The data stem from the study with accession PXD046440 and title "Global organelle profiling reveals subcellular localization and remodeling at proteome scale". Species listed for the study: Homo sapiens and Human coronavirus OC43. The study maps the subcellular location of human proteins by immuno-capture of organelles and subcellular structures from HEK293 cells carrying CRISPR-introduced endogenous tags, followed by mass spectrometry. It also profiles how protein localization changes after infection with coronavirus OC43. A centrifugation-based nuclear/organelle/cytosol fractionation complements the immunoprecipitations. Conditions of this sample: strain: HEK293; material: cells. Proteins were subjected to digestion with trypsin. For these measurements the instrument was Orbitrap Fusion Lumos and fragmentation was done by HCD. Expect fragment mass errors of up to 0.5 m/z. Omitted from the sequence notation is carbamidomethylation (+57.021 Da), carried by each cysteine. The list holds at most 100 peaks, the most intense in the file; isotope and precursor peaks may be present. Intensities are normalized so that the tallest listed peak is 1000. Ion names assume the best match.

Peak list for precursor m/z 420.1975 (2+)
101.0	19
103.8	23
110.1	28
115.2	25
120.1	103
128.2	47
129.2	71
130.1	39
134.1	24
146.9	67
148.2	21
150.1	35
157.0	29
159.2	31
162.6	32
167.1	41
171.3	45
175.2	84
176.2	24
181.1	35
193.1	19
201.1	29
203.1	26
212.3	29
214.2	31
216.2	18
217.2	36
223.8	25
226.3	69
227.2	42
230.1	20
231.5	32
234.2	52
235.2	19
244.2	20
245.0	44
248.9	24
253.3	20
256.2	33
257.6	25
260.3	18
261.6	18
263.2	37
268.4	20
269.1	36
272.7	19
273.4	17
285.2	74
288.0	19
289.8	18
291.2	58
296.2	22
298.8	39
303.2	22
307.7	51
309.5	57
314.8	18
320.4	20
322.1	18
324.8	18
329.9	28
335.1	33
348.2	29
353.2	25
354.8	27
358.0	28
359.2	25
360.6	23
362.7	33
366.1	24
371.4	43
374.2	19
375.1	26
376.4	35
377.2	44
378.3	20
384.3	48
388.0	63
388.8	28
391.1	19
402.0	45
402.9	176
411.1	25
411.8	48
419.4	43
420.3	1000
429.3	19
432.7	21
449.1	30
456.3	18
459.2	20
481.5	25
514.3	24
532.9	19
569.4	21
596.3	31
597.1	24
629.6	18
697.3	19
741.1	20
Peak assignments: 146.9 = y1 +K, 234.2 = y2 +S, 348.2 = y3 +N, 449.1 = y4 +T, 596.3 = y5 +F, 244.2 = b2 +QD, 391.1 = b3 +F, 129.2 = y1-H2O, 374.2 = b3-NH3, 101.0 = a1, 120.1 = Imm-F
Leading candidate: QDFTNSK
Certainty: fairly confident
Mods: none; Monoisotopic mass: 838.3821 Da; Intensity explained: 11%; Cleavages seen: 5 of 6; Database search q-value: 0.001; From protein: Mastermind-like protein 1 (MAML1, Q92585); Species: Homo sapiens; Residues whose order the peaks leave open: Q1-D2